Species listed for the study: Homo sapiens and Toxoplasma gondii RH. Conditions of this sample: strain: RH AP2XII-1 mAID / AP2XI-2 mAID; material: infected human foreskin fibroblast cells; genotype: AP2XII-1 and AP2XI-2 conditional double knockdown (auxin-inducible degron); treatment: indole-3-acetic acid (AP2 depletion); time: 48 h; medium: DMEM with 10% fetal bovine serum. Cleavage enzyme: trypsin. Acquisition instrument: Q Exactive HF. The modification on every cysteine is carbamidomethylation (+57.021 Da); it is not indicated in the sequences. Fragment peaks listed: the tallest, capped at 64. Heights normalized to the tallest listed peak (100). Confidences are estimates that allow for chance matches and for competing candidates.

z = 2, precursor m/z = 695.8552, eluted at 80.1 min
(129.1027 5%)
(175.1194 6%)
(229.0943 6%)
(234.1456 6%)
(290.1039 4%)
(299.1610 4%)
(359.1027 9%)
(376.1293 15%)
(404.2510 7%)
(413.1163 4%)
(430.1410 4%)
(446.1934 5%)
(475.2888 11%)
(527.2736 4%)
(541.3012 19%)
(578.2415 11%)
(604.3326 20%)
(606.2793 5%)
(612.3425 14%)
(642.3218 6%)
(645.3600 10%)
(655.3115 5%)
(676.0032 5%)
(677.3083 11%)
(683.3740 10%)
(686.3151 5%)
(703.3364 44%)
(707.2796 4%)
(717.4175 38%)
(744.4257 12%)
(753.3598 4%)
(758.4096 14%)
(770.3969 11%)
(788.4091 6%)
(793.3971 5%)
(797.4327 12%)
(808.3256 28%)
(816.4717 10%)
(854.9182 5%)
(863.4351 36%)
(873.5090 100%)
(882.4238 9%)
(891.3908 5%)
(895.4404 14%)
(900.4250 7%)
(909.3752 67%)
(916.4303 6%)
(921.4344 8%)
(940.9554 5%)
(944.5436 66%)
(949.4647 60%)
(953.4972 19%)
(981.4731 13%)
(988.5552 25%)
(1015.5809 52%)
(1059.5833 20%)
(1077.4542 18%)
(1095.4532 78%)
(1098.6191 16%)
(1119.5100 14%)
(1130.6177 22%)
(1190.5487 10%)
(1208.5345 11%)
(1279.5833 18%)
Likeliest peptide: NNM(+15.99)AAGVIEAAVSK
Confidence: 99%
Share of listed intensity explained: 33%
Cleavages seen: 9 of 13
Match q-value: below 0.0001
Measured neutral mass: 1389.696 Da
Order not shown by the fragments: G6-V7, A11-V12, S13-K14
Assignments:
(129.1027 5%) y1-H2O
(175.1194 6%) none
(229.0943 6%) b2
(234.1456 6%) y2
(290.1039 4%) none
(299.1610 4%) none
(359.1027 9%) b3-NH3
(376.1293 15%) b3
(404.2510 7%) y4
(413.1163 4%) none
(430.1410 4%) b4-NH3
(446.1934 5%) none
(475.2888 11%) y5
(527.2736 4%) none
(541.3012 19%) none
(578.2415 11%) none
(604.3326 20%) y6
(606.2793 5%) none
(612.3425 14%) none
(642.3218 6%) none
(645.3600 10%) none
(655.3115 5%) none
(676.0032 5%) none
(677.3083 11%) none
(683.3740 10%) none
(686.3151 5%) none
(703.3364 44%) none
(707.2796 4%) none
(717.4175 38%) y7
(744.4257 12%) none
(753.3598 4%) none
(758.4096 14%) none
(770.3969 11%) none
(788.4091 6%) none
(793.3971 5%) none
(797.4327 12%) none
(808.3256 28%) none
(816.4717 10%) none
(854.9182 5%) none
(863.4351 36%) none
(873.5090 100%) y9
(882.4238 9%) none
(891.3908 5%) none
(895.4404 14%) none
(900.4250 7%) none
(909.3752 67%) none
(916.4303 6%) b9
(921.4344 8%) none
(940.9554 5%) none
(944.5436 66%) y10
(949.4647 60%) none
(953.4972 19%) none
(981.4731 13%) none
(988.5552 25%) none
(1015.5809 52%) y11
(1059.5833 20%) none
(1077.4542 18%) none
(1095.4532 78%) none
(1098.6191 16%) y12-CH4SO
(1119.5100 14%) none
(1130.6177 22%) none
(1190.5487 10%) none
(1208.5345 11%) none
(1279.5833 18%) none